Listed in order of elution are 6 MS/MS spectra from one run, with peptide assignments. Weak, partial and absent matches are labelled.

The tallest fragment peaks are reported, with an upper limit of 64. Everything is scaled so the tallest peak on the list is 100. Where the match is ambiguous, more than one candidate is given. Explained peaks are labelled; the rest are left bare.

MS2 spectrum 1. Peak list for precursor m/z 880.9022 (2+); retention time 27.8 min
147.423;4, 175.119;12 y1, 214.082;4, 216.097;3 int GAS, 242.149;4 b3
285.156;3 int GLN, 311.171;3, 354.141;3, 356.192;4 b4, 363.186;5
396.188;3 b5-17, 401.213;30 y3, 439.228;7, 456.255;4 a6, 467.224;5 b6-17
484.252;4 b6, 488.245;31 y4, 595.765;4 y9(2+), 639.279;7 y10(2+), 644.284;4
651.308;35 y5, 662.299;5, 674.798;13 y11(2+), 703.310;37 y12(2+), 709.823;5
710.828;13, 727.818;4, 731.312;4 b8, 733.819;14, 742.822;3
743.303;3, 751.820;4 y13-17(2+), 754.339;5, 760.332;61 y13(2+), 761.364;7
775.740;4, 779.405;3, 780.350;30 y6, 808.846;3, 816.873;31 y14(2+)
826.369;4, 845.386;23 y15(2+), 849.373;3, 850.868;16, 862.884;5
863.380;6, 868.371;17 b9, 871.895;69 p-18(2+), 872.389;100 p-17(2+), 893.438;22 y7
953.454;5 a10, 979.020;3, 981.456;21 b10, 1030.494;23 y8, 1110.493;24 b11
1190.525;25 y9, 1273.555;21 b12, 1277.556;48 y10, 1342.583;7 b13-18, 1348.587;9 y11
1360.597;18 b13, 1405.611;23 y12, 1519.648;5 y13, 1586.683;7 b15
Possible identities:
- AGLNGASC(cam)HLEYSPER (0.99)
Monoisotopic mass: 1759.7948 Da
Error: -2.8 ppm
Intensity explained: 85%
Backbone bonds with an ion: 14 of 15

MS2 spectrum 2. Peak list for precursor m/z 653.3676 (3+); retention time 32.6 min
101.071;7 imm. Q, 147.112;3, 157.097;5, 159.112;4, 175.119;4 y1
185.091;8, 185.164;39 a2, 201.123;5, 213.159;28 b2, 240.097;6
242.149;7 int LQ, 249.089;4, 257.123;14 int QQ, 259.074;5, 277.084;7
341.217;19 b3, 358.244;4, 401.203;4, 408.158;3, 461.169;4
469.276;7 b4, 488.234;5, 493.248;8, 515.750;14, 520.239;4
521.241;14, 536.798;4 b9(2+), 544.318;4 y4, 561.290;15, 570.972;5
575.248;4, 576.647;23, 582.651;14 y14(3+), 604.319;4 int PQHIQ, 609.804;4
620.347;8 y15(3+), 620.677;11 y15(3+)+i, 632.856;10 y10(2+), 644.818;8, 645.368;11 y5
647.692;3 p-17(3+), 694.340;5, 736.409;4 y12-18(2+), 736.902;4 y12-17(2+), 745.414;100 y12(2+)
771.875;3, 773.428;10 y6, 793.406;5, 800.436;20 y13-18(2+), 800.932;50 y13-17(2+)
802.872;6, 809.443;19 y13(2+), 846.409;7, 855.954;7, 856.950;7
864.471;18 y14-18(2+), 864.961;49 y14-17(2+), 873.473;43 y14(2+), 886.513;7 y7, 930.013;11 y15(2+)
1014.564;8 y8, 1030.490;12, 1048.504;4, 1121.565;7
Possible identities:
- VLQQPQHIQLQTQQLR (0.99)
Monoisotopic mass: 1957.0857 Da
Error: -2.4 ppm
Intensity explained: 70%
Backbone bonds with an ion: 11 of 15

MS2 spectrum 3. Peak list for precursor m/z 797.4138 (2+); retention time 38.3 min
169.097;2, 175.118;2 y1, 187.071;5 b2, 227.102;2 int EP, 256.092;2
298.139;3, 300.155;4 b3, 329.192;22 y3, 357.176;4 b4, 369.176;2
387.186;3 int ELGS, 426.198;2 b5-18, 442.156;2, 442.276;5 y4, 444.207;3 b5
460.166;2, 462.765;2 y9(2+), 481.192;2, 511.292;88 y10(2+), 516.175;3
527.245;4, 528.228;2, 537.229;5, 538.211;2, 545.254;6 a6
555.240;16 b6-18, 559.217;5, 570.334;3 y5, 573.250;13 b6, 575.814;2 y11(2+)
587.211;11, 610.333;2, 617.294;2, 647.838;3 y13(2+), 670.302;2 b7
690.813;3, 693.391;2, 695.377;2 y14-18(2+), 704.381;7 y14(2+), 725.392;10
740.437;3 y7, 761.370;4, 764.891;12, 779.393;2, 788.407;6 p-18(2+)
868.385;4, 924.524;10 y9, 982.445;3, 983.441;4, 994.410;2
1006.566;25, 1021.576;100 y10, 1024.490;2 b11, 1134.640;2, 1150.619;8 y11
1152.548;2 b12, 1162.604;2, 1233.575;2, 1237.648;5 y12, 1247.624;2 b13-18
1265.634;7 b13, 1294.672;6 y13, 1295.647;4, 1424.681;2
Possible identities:
- GELGSEPPSGLQLPGR (0.99)
Monoisotopic mass: 1592.8158 Da
Error: -1.7 ppm
Intensity explained: 73%
Backbone bonds with an ion: 11 of 15

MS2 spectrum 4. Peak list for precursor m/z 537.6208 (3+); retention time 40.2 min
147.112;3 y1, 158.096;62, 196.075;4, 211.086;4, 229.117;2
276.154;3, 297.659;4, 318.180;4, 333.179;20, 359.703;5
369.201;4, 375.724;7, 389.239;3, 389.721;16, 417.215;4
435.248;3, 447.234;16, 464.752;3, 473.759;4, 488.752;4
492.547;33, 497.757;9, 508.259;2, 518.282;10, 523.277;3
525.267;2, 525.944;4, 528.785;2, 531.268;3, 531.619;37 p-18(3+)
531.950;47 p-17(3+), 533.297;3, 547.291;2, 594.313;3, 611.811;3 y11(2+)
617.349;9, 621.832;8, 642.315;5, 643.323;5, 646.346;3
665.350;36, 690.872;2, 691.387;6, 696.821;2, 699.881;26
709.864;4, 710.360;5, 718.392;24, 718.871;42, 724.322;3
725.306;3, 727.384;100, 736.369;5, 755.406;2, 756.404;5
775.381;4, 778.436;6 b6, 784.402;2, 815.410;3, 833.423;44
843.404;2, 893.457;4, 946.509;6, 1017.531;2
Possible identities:
- QFLLYLDESNALGK (0.60)

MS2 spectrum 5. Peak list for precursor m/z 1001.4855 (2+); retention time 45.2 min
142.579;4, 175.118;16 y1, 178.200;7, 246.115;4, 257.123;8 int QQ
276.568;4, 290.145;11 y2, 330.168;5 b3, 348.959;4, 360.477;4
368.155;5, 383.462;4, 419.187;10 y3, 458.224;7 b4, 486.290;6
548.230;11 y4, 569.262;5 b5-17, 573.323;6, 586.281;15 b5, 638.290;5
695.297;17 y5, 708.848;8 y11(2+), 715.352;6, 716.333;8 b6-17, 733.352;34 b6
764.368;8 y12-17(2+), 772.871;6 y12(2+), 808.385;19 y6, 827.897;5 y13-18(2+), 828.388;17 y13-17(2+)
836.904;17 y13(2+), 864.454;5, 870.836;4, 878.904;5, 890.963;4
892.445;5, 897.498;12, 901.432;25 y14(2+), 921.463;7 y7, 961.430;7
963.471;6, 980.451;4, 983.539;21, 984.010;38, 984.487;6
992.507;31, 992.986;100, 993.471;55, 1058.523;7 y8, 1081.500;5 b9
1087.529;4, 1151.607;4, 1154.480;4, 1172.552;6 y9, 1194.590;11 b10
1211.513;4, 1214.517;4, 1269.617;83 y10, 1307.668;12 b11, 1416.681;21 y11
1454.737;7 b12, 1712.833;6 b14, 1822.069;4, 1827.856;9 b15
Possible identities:
- SLEQQFPNHLLFEEDR (0.99)
Monoisotopic mass: 2000.9592 Da
Error: -1.4 ppm
Intensity explained: 52%
Backbone bonds with an ion: 14 of 15

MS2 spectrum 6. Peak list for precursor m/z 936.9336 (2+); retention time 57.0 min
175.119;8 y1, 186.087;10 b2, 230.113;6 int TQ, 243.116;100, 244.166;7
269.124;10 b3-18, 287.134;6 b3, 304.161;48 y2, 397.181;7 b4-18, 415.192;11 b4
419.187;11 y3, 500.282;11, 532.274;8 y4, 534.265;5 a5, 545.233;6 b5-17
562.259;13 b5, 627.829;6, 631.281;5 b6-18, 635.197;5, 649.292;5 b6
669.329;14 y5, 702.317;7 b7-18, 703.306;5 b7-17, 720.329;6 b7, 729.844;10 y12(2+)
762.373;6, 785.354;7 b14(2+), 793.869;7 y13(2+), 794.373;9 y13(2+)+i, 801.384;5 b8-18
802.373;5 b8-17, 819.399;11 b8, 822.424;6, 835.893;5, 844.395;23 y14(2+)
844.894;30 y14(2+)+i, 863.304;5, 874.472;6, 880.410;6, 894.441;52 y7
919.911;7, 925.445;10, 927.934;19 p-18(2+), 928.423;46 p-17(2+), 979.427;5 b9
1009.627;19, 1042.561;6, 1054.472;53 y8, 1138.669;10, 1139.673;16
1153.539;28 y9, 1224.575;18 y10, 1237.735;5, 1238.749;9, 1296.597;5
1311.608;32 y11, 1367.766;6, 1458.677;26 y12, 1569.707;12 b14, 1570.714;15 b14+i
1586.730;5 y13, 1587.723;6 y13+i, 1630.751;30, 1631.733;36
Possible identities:
- NATQFSAVC(cam)PQHLDER (0.99)
Monoisotopic mass: 1871.8584 Da
Error: -3.1 ppm
Intensity explained: 66%
Backbone bonds with an ion: 13 of 15

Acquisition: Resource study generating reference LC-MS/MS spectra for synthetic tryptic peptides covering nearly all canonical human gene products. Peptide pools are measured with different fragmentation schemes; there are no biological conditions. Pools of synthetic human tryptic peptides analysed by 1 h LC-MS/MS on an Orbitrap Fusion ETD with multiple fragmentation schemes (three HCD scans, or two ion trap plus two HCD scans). Fragmentation was carried out by HCD. No biological sample was used; the peptides were synthesised.